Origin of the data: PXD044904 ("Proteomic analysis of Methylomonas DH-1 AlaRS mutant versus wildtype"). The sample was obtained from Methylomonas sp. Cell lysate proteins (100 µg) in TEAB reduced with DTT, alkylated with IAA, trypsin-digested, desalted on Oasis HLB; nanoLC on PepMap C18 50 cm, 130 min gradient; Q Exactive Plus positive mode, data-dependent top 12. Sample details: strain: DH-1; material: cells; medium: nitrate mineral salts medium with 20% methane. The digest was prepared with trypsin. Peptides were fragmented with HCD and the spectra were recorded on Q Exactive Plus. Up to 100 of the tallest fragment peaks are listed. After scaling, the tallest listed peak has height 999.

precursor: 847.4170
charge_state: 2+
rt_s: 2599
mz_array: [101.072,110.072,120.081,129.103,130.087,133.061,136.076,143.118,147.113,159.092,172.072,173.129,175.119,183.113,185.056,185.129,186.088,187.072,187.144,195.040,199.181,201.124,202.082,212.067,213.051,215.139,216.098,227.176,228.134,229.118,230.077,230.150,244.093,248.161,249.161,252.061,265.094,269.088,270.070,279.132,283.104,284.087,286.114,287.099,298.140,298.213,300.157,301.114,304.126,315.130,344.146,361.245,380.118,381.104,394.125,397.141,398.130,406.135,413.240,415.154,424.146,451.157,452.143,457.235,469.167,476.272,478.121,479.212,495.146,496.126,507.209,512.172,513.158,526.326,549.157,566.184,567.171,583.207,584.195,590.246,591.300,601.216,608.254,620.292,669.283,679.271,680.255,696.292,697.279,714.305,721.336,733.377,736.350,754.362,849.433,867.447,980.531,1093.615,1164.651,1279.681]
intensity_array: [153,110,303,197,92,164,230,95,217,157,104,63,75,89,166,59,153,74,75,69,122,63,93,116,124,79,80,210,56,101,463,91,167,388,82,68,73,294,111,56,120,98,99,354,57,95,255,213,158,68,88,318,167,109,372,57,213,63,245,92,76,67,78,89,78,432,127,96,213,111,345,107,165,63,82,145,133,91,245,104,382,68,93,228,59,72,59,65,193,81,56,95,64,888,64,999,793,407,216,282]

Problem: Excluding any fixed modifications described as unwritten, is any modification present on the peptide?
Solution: No, none to report.

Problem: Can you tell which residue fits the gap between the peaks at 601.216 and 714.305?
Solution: With a residue mass of 113.084, leucine or isoleucine (L/I) matches the gap of 113.089.

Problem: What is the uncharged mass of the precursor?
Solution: From (m/z − 1.00728) × 2 we get 1692.819 Da.

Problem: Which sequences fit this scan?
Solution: DNGQDALIIYDDLTK (prob. 99%)

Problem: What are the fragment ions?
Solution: 101.072: Imm-Q; 129.103: y1-H2O; 130.087: y1-NH3; 136.076: Imm-Y; 147.113: y1; 172.072: int. NG; 185.129: int. AL; 186.088: int. GQ; 187.072: int. DA; 187.144: int. LT-CO; 199.181: int. LI-CO; 201.124: int. DL-CO; 202.082: a2; 212.067: b2-H2O; 213.051: b2-NH3; 215.139: int. LT; 216.098: int. QD-CO; 227.176: int. LI; 229.118: int. DL; 230.077: b2; 230.150: y2-H2O; 244.093: int. QD; 248.161: y2; 269.088: b3-H2O; 270.070: b3-NH3; 287.099: b3; 298.213: int. ALI; 300.157: int. DAL; 301.114: int. GQD; 315.130: int. QDA; 344.146: int. DDL; 361.245: y3; 394.125: int. YDD; 398.130: b4-NH3; 413.240: int. DALI; 415.154: b4; 476.272: y4; 507.209: int. IYDD; 512.172: b5-H2O; 513.158: b5-NH3; 583.207: b6-H2O; 584.195: b6-NH3; 591.300: y5; 601.216: b6; 696.292: b7-H2O; 697.279: b7-NH3; 714.305: b7; 736.350: y6-H2O; 754.362: y6; 849.433: y7-H2O; 867.447: y7; 980.531: y8; 1093.615: y9; 1164.651: y10; 1279.681: y11

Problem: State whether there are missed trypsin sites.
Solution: No missed cleavages.

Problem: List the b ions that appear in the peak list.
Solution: b2, b3, b4, b6 and b7.